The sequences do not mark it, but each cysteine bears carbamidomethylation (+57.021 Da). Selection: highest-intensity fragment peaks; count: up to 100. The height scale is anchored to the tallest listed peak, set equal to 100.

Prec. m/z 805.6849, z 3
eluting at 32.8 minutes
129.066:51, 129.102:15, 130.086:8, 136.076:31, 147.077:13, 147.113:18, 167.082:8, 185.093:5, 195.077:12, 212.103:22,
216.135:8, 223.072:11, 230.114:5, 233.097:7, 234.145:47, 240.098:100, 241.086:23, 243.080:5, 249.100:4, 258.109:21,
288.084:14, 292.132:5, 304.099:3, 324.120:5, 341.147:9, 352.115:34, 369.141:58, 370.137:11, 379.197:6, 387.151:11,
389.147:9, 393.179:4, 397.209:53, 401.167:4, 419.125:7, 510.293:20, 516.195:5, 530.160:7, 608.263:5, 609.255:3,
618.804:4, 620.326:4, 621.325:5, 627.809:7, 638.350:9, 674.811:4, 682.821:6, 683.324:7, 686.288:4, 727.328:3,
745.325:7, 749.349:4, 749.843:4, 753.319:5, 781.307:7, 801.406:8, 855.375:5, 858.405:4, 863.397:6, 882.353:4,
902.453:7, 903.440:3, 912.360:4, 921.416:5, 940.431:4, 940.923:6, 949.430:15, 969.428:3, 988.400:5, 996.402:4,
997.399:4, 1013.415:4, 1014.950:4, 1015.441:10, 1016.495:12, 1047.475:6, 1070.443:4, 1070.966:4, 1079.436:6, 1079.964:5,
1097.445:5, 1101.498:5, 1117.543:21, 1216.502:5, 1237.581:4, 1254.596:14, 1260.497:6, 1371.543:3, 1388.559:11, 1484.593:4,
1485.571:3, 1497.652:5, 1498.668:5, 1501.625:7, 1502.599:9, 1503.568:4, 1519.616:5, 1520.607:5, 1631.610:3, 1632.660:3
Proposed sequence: EQEMGDDLDQHTNTYQIYSK
How sure: 99%
Mods: none
Error: -0.2 ppm
Share of listed intensity explained: 59%
Bond coverage: 15 of 19
Observed mass: 2414.033 Da
What each peak is: y1-H2O (129.102) | y1-NH3 (130.086) | immonium Y (136.076) | y1 (147.113) | y2-H2O (216.135) | a2 (230.114) | y2 (234.145) | b2-H2O (240.098) | b2-NH3 (241.086) | b2 (258.109) | GDD internal (288.084) | b3-H2O (369.141) | y3-H2O (379.197) | b3 (387.151) | QEM internal (389.147) | TYQ internal (393.179) | y3 (397.209) | GDDL internal (401.167) | MGDD internal (419.125) | y4 (510.293) | y10-H2O^2 (618.804) | y5-NH3 (621.325) | y10^2 (627.809) | y5 (638.350) | y11-H2O^2 (682.821) | y11-NH3^2 (683.324) | y12^2 (749.349) | y6 (801.406) | y14^2 (863.397) | y7 (902.453) | y16-H2O^2 (940.431) | y16-NH3^2 (940.923) | y16^2 (949.430) | y17^2 (1014.950) | y8 (1016.495) | y18-NH3^2 (1070.966) | y9 (1117.543) | y10-NH3 (1237.581) | y10 (1254.596)

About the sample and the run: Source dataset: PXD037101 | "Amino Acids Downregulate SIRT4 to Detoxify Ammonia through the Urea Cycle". Derived from Mus musculus. Sample conditions: material: liver; extract: carbamyl-lysine peptide immunoenrichment. Cleaved with trypsin. Fragmentation: HCD; instrument: Orbitrap Fusion Lumos.